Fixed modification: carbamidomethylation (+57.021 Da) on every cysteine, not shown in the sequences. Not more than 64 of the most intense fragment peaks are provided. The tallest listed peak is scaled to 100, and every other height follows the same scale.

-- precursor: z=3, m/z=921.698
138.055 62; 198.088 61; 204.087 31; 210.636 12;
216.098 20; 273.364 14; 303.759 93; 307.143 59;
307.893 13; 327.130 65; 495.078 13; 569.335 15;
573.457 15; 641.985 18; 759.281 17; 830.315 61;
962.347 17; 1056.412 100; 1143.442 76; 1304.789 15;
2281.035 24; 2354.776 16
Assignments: 198.09 -> b3-H2O, 216.10 -> b3, 307.14 -> y2, 327.13 -> b4-H2O, 759.28 -> y5, 830.32 -> y6, 1056.41 -> y8, 1143.44 -> y9
Candidates, best first:
  GGTEPPSSSEM(+15.99)DDNSLSPEACYECK [high]
Modifications: oxidation on M11
Chemical formula: C109H167N29O49S3
Calculated mass: 2762.0630 Da
Bonds covered: 6 of 24
From protein: Fibrillin-1 (FBN1, F7CKI7)
Measured neutral mass: 2762.072 Da

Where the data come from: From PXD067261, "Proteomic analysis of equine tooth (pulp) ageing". In terms of species, the sample is from Equus caballus. The enzyme used for digestion was trypsin. Instrument used: Q Exactive HF.